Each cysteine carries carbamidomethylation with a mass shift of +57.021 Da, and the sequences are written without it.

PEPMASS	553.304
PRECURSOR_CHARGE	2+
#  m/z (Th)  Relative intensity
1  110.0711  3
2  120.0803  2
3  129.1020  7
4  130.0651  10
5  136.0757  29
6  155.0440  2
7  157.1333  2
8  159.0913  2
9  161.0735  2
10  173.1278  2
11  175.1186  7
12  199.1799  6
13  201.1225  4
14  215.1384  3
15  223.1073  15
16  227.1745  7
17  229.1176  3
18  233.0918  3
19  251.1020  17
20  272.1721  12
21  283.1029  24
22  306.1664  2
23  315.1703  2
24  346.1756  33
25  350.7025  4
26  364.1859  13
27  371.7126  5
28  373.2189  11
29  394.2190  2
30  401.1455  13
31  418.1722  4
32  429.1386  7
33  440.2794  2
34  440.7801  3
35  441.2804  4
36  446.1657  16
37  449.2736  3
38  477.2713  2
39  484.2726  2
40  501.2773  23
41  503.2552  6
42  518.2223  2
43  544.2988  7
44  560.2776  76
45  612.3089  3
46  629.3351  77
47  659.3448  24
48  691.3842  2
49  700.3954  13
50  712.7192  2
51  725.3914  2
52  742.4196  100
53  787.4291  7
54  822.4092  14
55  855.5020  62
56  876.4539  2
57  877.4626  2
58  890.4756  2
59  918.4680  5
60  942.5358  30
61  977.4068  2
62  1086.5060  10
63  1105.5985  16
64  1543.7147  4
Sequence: YSIIKPDNR
Probability correct: 75%
Neutral mass: 1104.593 Da
Labelled peaks: y1 +R = 175.1186, y5 = 629.3351, y5^2 = 315.1703, y6 +I = 742.4196, y6^2 = 371.7126, y7 +I = 855.5020, y8 +S = 942.5358, b2 +YS = 251.1020, b3 +I = 364.1859, b4 +I = 477.2713, y5-17 = 612.3089, y5-18^2 = 306.1664, y6-17 = 725.3914, b2-18 = 233.0918, b3-18 = 346.1756, a2 = 223.1073, a4 = 449.2736, p-18^2 = 544.2988, p = 1105.5985, int SI-28 = 173.1278, int II-28 = 199.1799, int SI = 201.1225, int II = 227.1745, imm(Y) = 136.0757

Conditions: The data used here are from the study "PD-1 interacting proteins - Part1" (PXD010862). The specimen is from Mus musculus. Conditions of this sample: material: CD4+ effector T cells; extract: Strep-Tactin affinity purification of PD-1 complexes. enzyme=trypsin. Note that the instrument was Orbitrap Fusion Lumos. Fragments with a clear isotope pattern were recalculated as singly charged ions.